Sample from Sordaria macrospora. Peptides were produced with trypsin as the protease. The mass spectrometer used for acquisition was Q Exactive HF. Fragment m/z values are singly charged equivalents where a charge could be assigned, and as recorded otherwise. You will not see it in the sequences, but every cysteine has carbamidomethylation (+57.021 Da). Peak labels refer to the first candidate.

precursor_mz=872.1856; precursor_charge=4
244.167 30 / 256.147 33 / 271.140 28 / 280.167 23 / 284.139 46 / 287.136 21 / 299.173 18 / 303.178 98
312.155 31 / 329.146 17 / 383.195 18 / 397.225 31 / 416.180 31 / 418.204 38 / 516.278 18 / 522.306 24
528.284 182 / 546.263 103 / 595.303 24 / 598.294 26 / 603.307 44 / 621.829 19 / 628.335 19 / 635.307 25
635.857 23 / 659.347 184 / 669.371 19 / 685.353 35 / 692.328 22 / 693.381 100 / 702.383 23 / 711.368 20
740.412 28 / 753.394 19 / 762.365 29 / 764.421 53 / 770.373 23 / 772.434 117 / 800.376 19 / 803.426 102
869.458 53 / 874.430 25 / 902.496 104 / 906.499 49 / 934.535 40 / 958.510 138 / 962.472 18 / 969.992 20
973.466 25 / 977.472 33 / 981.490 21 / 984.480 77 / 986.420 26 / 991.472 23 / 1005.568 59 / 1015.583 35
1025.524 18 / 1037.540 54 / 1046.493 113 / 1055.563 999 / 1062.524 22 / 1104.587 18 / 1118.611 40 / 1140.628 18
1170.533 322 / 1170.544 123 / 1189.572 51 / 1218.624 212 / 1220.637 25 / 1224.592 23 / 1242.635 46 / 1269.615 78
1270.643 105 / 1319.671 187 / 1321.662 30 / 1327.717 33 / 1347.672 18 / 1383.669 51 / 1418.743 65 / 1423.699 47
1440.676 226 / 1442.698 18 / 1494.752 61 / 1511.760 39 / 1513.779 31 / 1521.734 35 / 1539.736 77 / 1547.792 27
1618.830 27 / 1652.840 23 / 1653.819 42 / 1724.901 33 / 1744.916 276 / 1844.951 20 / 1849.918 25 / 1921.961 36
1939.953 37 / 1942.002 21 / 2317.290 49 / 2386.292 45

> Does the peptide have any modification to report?
No, none.

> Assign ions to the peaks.
303.18 y3 +GAR | 418.20 y4 +D | 546.26 y5 +Q | 659.35 y6 +L | 772.43 y7 +L | 958.51 y8 +W | 1055.56 y9 +P | 528.28 y9(2+) | 1218.62 y10 +Y | 1319.67 y11 +T | 1418.74 y12 +V | 1547.79 y13 +E | 1618.83 y14 +A | 522.31 b5 | 669.37 b6 +F | 740.41 b7 +A | 869.46 b8 +E | 984.48 b9 +D | 1170.54 b11 +AD | 1269.62 b12 +V | 635.31 b12(2+) | 1383.67 b13 +N | 692.33 b13(2+) | 1440.68 b14 +G | 1539.74 b15 +V | 770.37 b15(2+) | 1652.84 b16 +L | 969.99 b19(2+) +SQA | 1037.54 y9-18 | 1242.64 y23-18(2+) | 1521.73 b15-18 | 1849.92 b18-18 | 1921.96 b19-17 | 244.17 a3 | 271.14 internal VNG | 284.14 internal PW | 287.14 internal SQA | 329.15 internal DVN | 397.23 internal PWL | 416.18 internal SQAE | 753.39 internal PWLLQD

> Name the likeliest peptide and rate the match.
LASLHFAEDADVNGVLSQAEVTYPWLLQDGAR, probability 99%